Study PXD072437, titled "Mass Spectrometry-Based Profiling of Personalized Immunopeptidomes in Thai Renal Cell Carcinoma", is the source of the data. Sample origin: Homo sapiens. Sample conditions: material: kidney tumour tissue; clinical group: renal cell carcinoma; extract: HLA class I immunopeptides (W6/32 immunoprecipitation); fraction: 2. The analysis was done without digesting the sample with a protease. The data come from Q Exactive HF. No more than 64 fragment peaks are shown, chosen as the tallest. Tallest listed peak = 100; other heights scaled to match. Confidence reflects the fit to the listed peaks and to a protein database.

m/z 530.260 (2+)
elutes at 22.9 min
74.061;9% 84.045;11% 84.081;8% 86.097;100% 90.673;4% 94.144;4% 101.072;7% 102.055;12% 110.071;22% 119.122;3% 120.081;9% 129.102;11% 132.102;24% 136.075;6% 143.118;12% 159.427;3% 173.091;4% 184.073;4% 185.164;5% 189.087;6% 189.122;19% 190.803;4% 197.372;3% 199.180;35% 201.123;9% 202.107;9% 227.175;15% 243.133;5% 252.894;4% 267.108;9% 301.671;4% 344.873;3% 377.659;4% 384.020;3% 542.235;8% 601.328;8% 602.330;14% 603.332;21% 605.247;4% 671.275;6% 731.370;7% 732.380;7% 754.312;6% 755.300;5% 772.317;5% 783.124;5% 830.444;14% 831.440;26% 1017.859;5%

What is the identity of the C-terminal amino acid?
Residue: leucine or isoleucine (L/I).

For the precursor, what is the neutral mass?
The neutral mass is 1058.505 Da, from (m/z − 1.00728) × 2.

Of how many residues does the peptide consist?
The peptide has 9 residues.

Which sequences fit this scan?
1. HEFQETVGL [very strong, 99%]

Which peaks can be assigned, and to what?
- y(1) +L, 132.102
- y(2) +G, 189.122
- b(2) +HE, 267.108
- b(4) +FQ, 542.235
- b(5) +E, 671.275
- b(6) +T, 772.317
- b(6)-H2O, 754.312
- b(6)-NH3, 755.300
- b(6)-H2O++, 377.659
- int TV, 201.123
- immonium T, 74.061
- immonium E-H2O, 84.045
- immonium L/I, 86.097
- immonium Q, 101.072
- immonium E, 102.055
- immonium H, 110.071
- immonium F, 120.081

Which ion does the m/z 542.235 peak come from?
The ion b(4) gives the peak at m/z 542.235; it corresponds to the first 4 residues (HEFQ), charge 1+.